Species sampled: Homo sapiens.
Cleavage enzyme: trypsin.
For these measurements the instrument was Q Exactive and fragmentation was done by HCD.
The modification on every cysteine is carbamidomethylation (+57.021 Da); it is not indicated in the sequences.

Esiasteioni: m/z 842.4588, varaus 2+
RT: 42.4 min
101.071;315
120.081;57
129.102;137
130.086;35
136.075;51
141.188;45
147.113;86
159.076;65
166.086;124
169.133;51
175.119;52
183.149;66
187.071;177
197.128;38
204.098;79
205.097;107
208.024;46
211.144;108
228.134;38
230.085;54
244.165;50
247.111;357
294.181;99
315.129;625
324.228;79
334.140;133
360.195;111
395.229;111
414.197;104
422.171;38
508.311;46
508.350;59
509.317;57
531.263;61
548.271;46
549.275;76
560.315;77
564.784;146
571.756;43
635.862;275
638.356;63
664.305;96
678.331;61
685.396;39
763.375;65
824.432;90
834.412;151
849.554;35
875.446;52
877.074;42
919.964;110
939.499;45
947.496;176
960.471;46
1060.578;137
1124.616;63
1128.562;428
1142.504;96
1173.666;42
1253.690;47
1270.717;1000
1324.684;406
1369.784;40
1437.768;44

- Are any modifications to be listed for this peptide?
  Nope.

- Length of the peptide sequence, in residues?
  15 residues long.

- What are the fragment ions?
    1270.717 y11
  315.129 b3
  101.071 Imm-Q
  635.862 y11^2
  187.071 b2
  947.496 y8
  834.412 y7
  1060.578 y9
  129.102 y1-H2O
  211.144 PI internal
  414.197 b4
  664.305 y5
  147.113 y1
  324.228 PII internal
  183.149 PI-CO internal
  159.076 a2
  763.375 y6
  508.350 PIILA internal
  169.133 VP-CO internal
  1253.690 y11-NH3
  1173.666 y10
  1369.784 y12
  685.396 y12^2
  422.171 y3
  228.134 QV internal
  197.128 VP internal
  130.086 y1-NH3

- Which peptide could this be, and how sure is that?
  DAQVPIILAVNKCDK
ID confidence: almost certain

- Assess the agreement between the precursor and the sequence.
  From the calculated m/z, 842.4585, an error of +0.3 ppm follows.

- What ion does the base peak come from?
  The annotation at m/z 1270.717 is y11, which stands for the last 11 residues (PIILAVNKCDK), charge 1+.

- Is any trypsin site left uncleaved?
  Total missed: 1 (after K12).

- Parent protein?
  Translation initiation factor IF-2, mitochondrial (MTIF2, P46199), residues 278 to 292.